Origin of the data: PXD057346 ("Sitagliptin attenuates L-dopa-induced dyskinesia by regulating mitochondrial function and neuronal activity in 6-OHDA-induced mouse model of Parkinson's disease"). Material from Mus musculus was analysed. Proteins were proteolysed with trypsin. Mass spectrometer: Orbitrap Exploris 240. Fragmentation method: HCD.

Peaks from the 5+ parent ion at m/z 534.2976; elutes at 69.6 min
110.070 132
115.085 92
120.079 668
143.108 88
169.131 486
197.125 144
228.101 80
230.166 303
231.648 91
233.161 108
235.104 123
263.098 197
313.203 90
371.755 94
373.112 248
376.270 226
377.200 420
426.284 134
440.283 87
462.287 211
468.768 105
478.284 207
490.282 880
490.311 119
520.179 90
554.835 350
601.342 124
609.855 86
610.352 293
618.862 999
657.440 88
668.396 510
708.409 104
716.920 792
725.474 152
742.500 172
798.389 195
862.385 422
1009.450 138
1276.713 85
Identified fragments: 376.27 [y1] | 742.50 [y4] | 371.76 [y4++] | 440.28 [y5++] | 554.84 [y7++] | 618.86 [y8++] | 668.40 [y9++] | 716.92 [y10++] | 478.28 [y10+++] | 377.20 [b1] | 490.28 [b2] | 862.39 [b5] | 1009.45 [b6] | 725.47 [y4-NH3] | 609.86 [y8-H2O++] | 610.35 [y8-NH3++] | 708.41 [y10-NH3++] | 426.28 [b2-CH4SO] | 798.39 [b5-CH4SO] | 462.29 [a2] | 169.13 [PV-CO internal] | 197.13 [PV internal] | 235.10 [DF-CO internal] | 263.10 [DF internal] | 373.11 [PC[Carbamidomethyl]D internal] | 520.18 [PC[Carbamidomethyl]DF internal] | 110.07 [imm(H)] | 120.08 [imm(F)] | 230.17 [cleaved tag]
ID: [TMT6plex]-M[Oxidation]IPC[Carbamidomethyl]DFLIPVQTQHPIRK[TMT6plex], probability 99%
Explained intensity: 89% | Backbone bonds with an ion: 11 of 17 | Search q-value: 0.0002 | Neutral mass: 2666.452 Da | Order taken from the database: P3-D5, T12-Q13, P15-R17